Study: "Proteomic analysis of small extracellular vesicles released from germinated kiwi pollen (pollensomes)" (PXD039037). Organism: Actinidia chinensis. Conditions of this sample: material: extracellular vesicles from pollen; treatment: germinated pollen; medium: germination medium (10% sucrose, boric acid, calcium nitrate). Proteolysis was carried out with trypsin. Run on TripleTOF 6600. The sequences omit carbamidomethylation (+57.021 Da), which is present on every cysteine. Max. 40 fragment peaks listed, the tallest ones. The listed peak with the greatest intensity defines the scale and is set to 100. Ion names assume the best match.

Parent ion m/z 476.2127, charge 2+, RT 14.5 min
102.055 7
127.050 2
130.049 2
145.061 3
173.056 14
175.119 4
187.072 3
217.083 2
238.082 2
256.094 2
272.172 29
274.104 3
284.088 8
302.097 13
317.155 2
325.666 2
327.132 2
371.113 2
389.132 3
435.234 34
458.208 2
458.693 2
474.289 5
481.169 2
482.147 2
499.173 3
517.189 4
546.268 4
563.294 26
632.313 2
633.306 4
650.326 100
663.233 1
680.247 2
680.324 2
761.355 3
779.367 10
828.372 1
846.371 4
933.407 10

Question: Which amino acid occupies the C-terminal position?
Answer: R (arginine).

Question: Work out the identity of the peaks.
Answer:
imm. E 102.055
a2 145.061
b2 173.056
y1 175.119
internal GE 187.072
internal ES 217.083
y2 272.172
a3 274.104
b3-18 284.088
b3 302.097
y5-17^2 317.155
y5^2 325.666
b4 389.132
y3 435.234
b5-18 499.173
b5 517.189
y4-17 546.268
y4 563.294
y5-18 632.313
y5-17 633.306
y5 650.326
b6-17 663.233
b6 680.247
y6-18 761.355
y6 779.367

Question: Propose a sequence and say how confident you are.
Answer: DGESQYPR (99%)

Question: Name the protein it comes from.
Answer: phosphoenolpyruvate carboxylase (CEY00_Acc28561, A0A2R6PH86), residues 373 to 380.

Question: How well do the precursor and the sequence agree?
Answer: Taking 476.2120 as the calculated m/z, the error equals +1.5 ppm.

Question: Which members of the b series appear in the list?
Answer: b2, b3, b4, b5 and b6.